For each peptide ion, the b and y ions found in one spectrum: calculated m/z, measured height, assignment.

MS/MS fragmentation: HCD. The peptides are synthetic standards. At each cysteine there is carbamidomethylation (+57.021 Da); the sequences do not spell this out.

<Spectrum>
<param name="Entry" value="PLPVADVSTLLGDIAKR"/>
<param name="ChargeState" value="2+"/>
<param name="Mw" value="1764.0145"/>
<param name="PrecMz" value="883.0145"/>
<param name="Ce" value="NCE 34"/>
<mzs>175.1190 211.1441 487.3351 659.3835 772.4676 777.9461 885.5516 986.5993 1073.6313 1172.6997 1287.7267 1358.7638 1457.8323 1554.8850</mzs>
<intensities>69 51 22 50 36 92 21 33 100 30 54 74 15 27</intensities>
<ion>"y1" "b2" "y4" "y6" "y7" "y15 2+" "y8" "y9" "y10" "y11" "y12" "y13" "y14" "y15"</ion>
</Spectrum>

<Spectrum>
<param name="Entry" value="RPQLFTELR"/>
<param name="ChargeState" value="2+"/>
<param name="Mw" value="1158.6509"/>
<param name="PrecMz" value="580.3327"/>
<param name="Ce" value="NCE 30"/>
<mzs>175.1190 254.1611 288.2030 382.2197 495.3038 502.2822 642.3722 665.3617 743.4199 778.4457 872.4625 906.5043 985.5466 1003.5571</mzs>
<intensities>29 2 100 1 2 7 4 4 6 2 92 5 17 24</intensities>
<ion>"y1" "b2" "y2" "b3" "b4" "y8 2+" "b5" "y5" "b6" "y6" "b7" "y7" "b8" "y8"</ion>
</Spectrum>

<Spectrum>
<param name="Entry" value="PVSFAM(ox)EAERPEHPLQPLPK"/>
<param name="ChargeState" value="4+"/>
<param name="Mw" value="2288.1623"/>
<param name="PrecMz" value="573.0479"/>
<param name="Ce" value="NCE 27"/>
<mzs>147.1128 197.1284 244.1656 284.1605 396.7525 454.3024 499.8979 502.2660 582.3610 596.6418 612.6297 620.3209 644.9806 669.3436 698.3543 731.3771 749.3432 792.4978 820.9414 894.4591 929.9777</mzs>
<intensities>8 22 16 3 28 4 8 3 5 4 14 9 4 7 100 18 17 6 5 4 5</intensities>
<ion>"y1" "b2" "y2" "b3" "y7 2+" "y4" "b13 3+" "b5" "y5" "y15 3+" "b16 3+" "y16 3+" "b17 3+" "y17 3+" "y18 3+" "y19 3+" "b13 2+" "y7" "y14 2+" "y15 2+" "y16 2+"</ion>
</Spectrum>

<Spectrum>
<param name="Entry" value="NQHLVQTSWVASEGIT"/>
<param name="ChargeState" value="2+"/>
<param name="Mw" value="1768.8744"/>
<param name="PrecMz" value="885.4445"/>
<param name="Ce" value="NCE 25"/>
<mzs>233.1496 290.1711 419.2137 493.2518 506.2457 547.7725 577.2828 592.3202 597.3067 632.8253 676.3413 676.3512 720.3787 740.8626 769.3734 821.4265 825.9153 908.4584 1094.5377 1193.6062 1264.6433 1351.6753</mzs>
<intensities>3 3 10 5 16 5 13 19 21 19 17 17 17 5 100 13 24 13 11 45 35 5</intensities>
<ion>"y2" "y3" "y4" "b4" "y5" "b9 2+" "y6" "b5" "b10 2+" "b11 2+" "b12 2+" "y7" "b6" "b13 2+" "b14 2+" "b7" "b15 2+" "b8" "b9" "b10" "b11" "b12"</ion>
</Spectrum>

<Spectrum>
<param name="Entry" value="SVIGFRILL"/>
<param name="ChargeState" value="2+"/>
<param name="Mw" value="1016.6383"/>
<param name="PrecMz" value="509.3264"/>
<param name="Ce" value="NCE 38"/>
<mzs>132.1019 187.1077 245.1860 300.1918 357.2133 416.2762 514.3712 660.3828 661.4396 718.4610 773.4669 831.5451 886.5509 930.6135</mzs>
<intensities>4 26 2 1 1 1 4 6 12 100 2 80 1 1</intensities>
<ion>"y1" "b2" "y2" "b3" "b4" "y7 2+" "y4" "b6" "y5" "y6" "b7" "y7" "b8" "y8"</ion>
</Spectrum>